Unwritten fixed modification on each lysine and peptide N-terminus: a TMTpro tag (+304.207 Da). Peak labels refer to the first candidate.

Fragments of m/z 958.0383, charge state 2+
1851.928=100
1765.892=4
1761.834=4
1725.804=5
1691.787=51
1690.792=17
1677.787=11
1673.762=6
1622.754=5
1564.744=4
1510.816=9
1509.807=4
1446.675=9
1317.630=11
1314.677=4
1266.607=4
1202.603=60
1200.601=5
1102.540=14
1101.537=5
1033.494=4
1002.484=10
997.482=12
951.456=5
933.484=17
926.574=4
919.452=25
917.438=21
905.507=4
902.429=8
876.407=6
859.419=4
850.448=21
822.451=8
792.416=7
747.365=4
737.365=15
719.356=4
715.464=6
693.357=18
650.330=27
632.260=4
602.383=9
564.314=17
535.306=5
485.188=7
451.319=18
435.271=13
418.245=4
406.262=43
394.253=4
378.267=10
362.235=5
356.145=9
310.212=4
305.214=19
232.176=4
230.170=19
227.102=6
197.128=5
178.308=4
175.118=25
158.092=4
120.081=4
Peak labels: immonium F at 120.08, tag ion at 305.21, a1 at 378.27, b1 at 406.26, y1 at 451.32, b3 at 602.38, b4 at 715.46, y7 at 1101.54, y8 at 1200.60, y11 at 1509.81
Top candidate: TPVLVGSDEFDK, 90%
Calculated mass: 1914.0595 Da
Share of listed intensity explained: 15%
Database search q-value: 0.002
Precursor neutral mass: 1914.062 Da

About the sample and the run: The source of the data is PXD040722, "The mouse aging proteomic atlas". The analysed material came from Mus musculus. Sample conditions: strain: C57BL/6J; genotype: wild type; mixed in run: ages 6, 15, 24 and 30 months. The sample was digested using trypsin. For these measurements the instrument was Orbitrap Fusion Lumos.